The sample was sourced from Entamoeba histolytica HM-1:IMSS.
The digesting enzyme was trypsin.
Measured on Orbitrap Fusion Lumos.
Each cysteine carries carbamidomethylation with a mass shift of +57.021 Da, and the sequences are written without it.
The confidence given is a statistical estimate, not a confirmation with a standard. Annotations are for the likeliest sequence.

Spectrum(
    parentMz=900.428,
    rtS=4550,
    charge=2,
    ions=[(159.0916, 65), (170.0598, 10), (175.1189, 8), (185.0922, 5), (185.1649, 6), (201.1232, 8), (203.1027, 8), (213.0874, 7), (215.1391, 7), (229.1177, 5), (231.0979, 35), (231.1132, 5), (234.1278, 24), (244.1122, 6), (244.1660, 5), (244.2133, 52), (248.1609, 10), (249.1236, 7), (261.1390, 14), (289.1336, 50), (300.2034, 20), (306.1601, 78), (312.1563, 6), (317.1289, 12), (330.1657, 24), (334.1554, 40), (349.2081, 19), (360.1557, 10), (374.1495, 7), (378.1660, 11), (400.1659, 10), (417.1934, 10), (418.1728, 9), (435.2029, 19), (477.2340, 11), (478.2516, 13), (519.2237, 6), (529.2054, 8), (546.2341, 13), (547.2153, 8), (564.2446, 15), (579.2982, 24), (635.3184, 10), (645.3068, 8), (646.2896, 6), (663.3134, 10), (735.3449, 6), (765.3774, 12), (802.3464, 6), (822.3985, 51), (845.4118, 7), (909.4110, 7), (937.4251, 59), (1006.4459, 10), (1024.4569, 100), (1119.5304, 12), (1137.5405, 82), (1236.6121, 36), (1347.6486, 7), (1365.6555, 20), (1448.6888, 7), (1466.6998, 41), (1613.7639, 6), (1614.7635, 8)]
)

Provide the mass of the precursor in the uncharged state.
Neutral mass: 1798.841 Da; formula: (m/z − 1.00728) × 2.

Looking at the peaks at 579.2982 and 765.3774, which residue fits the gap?
The peaks are 186.0792 apart, matching tryptophan (W) with residue mass 186.0793.

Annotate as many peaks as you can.
159.0916	immonium W
185.0922	int. TT-H2O
201.1232	int. LS
203.1027	int. TT
213.0874	int. TE-H2O
229.1177	int. EV
231.0979	int. TE
231.1132	int. FT-H2O
248.1609	y(2)
249.1236	int. FT
306.1601	a(2)
312.1563	int. TEV-H2O
330.1657	int. TEV
334.1554	b(2)
349.2081	y(3)
360.1557	int. FTE-H2O
378.1660	int. FTE
417.1934	b(3)-H2O
435.2029	b(3)
477.2340	int. FTEV
478.2516	y(4)
546.2341	b(4)-H2O
564.2446	b(4)
579.2982	y(5)
635.3184	a(5)
645.3068	b(5)-H2O
663.3134	b(5)
765.3774	y(6)
822.3985	y(7)
845.4118	b(7)-H2O
937.4251	y(8)
1006.4459	y(9)-H2O
1024.4569	y(9)
1119.5304	y(10)-H2O
1137.5405	y(10)
1236.6121	y(11)
1347.6486	y(12)-H2O
1365.6555	y(12)
1448.6888	y(13)-H2O
1466.6998	y(13)
1613.7639	y(14)
1614.7635	y(14) isotope

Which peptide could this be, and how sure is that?
WFTEVLSN[+0.9840]GWTETTK
Match confidence: confident

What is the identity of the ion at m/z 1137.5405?
Identity of m/z 1137.5405: y(10) - the last 10 residues (LSNGWTETTK), charge 1+.

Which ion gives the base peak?
That's y(9) at m/z 1024.4569, in other words the last 9 residues (SNGWTETTK), charge 1+.

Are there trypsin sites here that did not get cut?
Zero.

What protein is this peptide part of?
START domain-containing protein (EHI_161070, C4M2S3), residues 27 to 41.